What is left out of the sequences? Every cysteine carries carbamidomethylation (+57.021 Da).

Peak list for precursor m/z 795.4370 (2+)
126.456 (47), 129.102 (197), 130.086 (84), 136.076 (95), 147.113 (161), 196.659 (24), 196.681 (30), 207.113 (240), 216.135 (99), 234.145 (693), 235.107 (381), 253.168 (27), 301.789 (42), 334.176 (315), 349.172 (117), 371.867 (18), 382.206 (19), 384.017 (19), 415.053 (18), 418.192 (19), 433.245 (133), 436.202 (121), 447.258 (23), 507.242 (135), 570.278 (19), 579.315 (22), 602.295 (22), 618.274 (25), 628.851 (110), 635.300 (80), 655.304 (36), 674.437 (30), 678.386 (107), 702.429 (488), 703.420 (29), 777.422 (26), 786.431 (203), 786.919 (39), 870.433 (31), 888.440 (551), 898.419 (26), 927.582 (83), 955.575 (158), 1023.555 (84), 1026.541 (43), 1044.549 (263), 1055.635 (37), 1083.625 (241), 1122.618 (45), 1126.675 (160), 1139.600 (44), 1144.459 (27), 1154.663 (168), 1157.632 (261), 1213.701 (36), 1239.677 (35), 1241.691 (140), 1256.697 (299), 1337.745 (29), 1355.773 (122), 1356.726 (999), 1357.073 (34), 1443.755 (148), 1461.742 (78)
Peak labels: y1 +K (147.113); y2 +S (234.145); y3 +D (349.172); y4 +S (436.202); y5 +A (507.242); y6 +Q (635.300); y9 +PGV (888.440); y10 +R (1044.549); y11 +L (1157.632); y11^2+ (579.315); y12 +V (1256.697); y12^2+ (628.851); y13 +V (1355.773); y13^2+ (678.386); b2 +AY (235.107); b3 +V (334.176); b4 +V (433.245); b6 +LR (702.429); b9 +PGV (955.575); b10 +Q (1083.625); b11 +A (1154.663); b12 +S (1241.691); b13 +D (1356.726); b14 +S (1443.755); y1-H2O (129.102); y1-NH3 (130.086); y2-H2O (216.135); y4-H2O (418.192); y6-NH3 (618.274); y9-H2O (870.433); y10-H2O (1026.541); y12-NH3 (1239.677); y13-H2O (1337.745); a2 (207.113); a6 (674.437); a9 (927.582); a10 (1055.635); a11 (1126.675); a12 (1213.701); precursor-H2O^2+ (786.431); precursor-NH3^2+ (786.919); internal-PGVQ (382.206); immonium Y (136.076)
ID: AYVVLRPGVQASDSK
Estimated confidence: firm, 99%
PTMs: none; Theoretical neutral mass: 1588.8573 Da; Mass error: +1.3 ppm; Explained intensity: 92%; Cleavages seen: 11 of 14; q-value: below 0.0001

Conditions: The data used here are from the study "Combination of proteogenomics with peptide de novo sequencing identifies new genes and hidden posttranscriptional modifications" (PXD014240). Taxonomy: Sordaria macrospora. Sample details: strain: R19027 (wild type); genotype: wild type; genome: PRJNA391581; material: mycelium; time: 7 days; medium: BMM liquid medium; method: trypsin digestion, pH 8. The protease used was trypsin.